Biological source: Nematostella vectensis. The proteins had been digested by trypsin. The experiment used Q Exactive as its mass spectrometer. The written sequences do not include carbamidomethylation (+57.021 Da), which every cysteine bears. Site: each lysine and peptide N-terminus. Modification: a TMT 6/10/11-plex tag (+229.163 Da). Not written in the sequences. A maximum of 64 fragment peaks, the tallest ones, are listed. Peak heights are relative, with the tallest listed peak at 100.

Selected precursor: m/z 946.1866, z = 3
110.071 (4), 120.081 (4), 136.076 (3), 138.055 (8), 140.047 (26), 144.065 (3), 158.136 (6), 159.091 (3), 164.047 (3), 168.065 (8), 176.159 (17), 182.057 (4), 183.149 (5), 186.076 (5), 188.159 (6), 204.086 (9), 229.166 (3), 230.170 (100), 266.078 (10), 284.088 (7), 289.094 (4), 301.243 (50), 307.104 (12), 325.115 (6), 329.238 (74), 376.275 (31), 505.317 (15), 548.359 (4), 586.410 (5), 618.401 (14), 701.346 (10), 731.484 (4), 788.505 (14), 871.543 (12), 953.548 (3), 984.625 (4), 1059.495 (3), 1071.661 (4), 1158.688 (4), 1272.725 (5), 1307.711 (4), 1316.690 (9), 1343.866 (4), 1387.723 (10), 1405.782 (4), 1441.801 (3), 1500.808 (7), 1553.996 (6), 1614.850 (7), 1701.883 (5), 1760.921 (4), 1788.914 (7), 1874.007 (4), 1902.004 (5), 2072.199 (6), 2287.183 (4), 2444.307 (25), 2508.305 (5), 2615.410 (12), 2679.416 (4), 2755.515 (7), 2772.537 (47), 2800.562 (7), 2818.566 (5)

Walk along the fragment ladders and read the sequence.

Precursor neutral mass is 2835.538 Da (m/z 946.1866, charge state 3+).

y ions, from the C-terminus, starting at water plus a proton (19.018):
y1 376.275: +357.257 = K(+229.16)
y2 505.317: +129.042 = E
y3 618.401: +113.084 = L/I
y4 731.484: +113.083 = L/I
y5 788.505: +57.021 = G
y ion 2508.305: +1719.800 = residues not identified by this step
Going from the last y ion to the whole peptide (MH+): 328.24 = V with the terminal +229.16

Starting from a proton (1.007), the b series reads from the N-terminus:
b1 329.238: +328.231 = V with the terminal +229.16
b ion 701.346: +372.108 = residues not identified by this step
b ion 1316.690: +615.344 = residues not identified by this step
b ion 1387.723: +71.033 = A
b ion 1500.808: +113.085 = L/I
b ion 1614.850: +114.042 = N
b ion 1701.883: +87.033 = S
b ion 1788.914: +87.031 = S
b ion 1902.004: +113.090 = L/I

The complement of y 788.505 lies 147.04 from b 1902.004: M(+15.99)

These singly charged ions give only part of the sequence: V<372.108><615.344>ALNSSLM[Oxidation]GLLEK. L is written for L/I.

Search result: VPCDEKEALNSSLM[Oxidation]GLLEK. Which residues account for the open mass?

- PC[Carbamidomethyl]D: calculated 372.110, observed 372.108
- EK[TMT6plex]E: calculated 615.343, observed 615.344
Its calculated mass is 2835.533 Da, and the precursor gives 2835.538.

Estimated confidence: very strong, 99%
Fragment assignments: 376.275 = y1, 505.317 = y2, 618.401 = y3, 731.484 = y4, 788.505 = y5, 2508.305 = y18, 329.238 = b1, 701.346 = b4, 1316.690 = b7, 1387.723 = b8, 1500.808 = b9, 1614.850 = b10, 1701.883 = b11, 1788.914 = b12, 1902.004 = b13, 871.543 = y6-CH4SO, 984.625 = y7-CH4SO, 1071.661 = y8-CH4SO, 1158.688 = y9-CH4SO, 1272.725 = y10-CH4SO, 2072.199 = y15-CH4SO, 2444.307 = y18-CH4SO, 301.243 = a1, 1760.921 = a12, 1874.007 = a13, 230.170 = intact tag